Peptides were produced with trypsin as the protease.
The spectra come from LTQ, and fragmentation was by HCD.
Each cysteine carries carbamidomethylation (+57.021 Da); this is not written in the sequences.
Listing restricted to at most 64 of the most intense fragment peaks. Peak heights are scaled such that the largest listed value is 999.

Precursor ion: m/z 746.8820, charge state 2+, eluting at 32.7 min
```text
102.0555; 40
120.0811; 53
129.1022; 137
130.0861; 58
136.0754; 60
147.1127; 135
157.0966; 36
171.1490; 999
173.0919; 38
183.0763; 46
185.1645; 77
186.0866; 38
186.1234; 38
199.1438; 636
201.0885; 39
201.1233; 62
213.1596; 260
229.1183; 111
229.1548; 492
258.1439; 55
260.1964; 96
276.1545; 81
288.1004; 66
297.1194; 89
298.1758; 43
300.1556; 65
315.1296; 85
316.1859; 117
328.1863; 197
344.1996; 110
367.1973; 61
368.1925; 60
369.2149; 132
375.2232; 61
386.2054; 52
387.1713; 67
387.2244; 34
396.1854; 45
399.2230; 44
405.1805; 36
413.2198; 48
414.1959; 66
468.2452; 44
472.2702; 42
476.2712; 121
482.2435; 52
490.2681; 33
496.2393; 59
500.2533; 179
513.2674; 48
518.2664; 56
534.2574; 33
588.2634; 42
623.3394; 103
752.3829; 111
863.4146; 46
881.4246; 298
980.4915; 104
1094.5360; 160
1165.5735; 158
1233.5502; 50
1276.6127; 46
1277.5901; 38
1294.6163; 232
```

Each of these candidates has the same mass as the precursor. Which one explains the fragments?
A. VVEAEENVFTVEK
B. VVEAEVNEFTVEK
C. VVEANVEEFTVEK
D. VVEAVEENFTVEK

Chosen: C (VVEANVEEFTVEK). Matches (b and y ions) = 11 for A, 12 for B, 15 for C and 11 for D.

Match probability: 0.99
What each peak is: {"y1": 147.1127, "y2": 276.1545, "y3": 375.2232, "y4": 476.2712, "y5": 623.3394, "y6": 752.3829, "y7": 881.4246, "y8": 980.4915, "y9": 1094.5360, "y10": 1165.5735, "y11": 1294.6163, "b2": 199.1438, "b3": 328.1863, "b4": 399.2230, "b5": 513.2674, "y1-18": 129.1022, "y1-17": 130.0861, "y2-18": 258.1439, "y7-18": 863.4146, "y11-18": 1276.6127, "y11-17": 1277.5901, "b5-17": 496.2393, "a2": 171.1490, "internal-EA-28": 173.0919, "internal-EA-18": 183.0763, "internal-AN": 186.0866, "internal-EA": 201.0885, "internal-TV": 201.1233, "internal-VE": 229.1183, "internal-EAN-18": 297.1194, "internal-VEA": 300.1556, "internal-EAN": 315.1296, "internal-VEAN": 414.1959, "imm. E": 102.0555, "imm. F": 120.0811}